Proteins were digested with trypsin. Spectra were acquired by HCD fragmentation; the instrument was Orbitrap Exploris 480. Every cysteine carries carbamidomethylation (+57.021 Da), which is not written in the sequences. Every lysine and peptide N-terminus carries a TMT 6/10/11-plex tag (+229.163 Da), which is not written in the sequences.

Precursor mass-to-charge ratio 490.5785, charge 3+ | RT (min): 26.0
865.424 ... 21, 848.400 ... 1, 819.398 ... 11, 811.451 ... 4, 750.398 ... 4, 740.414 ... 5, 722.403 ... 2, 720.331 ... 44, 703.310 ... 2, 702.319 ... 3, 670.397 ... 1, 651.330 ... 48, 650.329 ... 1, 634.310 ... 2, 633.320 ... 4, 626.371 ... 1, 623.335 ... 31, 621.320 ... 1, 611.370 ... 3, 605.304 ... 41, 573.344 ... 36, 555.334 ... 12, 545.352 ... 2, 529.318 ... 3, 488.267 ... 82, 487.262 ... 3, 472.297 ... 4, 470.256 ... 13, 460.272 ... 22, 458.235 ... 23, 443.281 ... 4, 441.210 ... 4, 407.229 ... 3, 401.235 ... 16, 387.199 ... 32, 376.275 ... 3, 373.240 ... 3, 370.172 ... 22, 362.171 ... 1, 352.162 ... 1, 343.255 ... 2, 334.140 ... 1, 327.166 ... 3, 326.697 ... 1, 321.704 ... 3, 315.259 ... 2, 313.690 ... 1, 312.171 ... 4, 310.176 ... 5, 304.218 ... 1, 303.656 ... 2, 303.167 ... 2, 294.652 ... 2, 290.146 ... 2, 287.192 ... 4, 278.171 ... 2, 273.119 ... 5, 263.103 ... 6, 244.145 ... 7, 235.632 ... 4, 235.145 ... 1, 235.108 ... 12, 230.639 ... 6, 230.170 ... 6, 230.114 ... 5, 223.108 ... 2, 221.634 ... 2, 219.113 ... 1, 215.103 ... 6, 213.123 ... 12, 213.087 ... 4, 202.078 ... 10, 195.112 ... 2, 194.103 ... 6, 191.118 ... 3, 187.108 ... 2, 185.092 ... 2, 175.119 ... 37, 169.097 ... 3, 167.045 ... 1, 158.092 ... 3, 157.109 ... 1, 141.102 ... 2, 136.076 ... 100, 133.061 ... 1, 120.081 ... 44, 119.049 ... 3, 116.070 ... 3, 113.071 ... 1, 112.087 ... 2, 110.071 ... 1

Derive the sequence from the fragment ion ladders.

The precursor appears at m/z 490.5785 with charge 3+; its neutral mass is 1468.714 Da.

The y series goes from the C-terminus, and its starting value is water plus a proton (19.018):
y1 175.119: +156.101 = R
y2 290.146: +115.027 = D
y3 387.199: +97.053 = P
y4 458.235: +71.036 = A
y5 605.304: +147.069 = F
y6 720.331: +115.027 = D
y7 819.398: +99.067 = V
Taking the last y ion from MH+ leaves 650.32 = an unassigned stretch

b series read N-terminus first; origin at a proton (1.007):
b1 287.192: +286.185 = G with the terminal +229.16
b2 401.235: +114.043 = N
b3 488.267: +87.032 = S
b4 651.330: +163.063 = Y
b5 750.398: +99.068 = V
b6 865.424: +115.026 = D

Match = GNSYVDFAPDR, mass (calc.) = 1468.715 Da.

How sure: 99%
What each peak is:
y1 175.119
y2 290.146
y3 387.199
y3 2+ 194.103
y4 458.235
y5 605.304
y6 720.331
y7 819.398
b1 287.192
b2 401.235
b3 488.267
b4 651.330
b5 750.398
b6 865.424
y1-H2O 157.109
y1-NH3 158.092
y2-NH3 273.119
y3-NH3 370.172
y4-NH3 441.210
y6-H2O 702.319
y6-NH3 703.310
b3-H2O 470.256
b4-H2O 633.320
b6-NH3 848.400
a2 373.240
a3 460.272
a4 623.335
a5 722.403
AP-CO internal 141.102
AP internal 169.097
PD-CO internal 185.092
VD-CO internal 187.108
FA-CO internal 191.118
PD internal 213.087
VD internal 215.103
FA internal 219.113
DF-CO internal 235.108
DF internal 263.103
DFA internal 334.140
VDF internal 362.171
Imm-R-NH3 112.087
Imm-F 120.081
Imm-Y 136.076
intact tag 230.170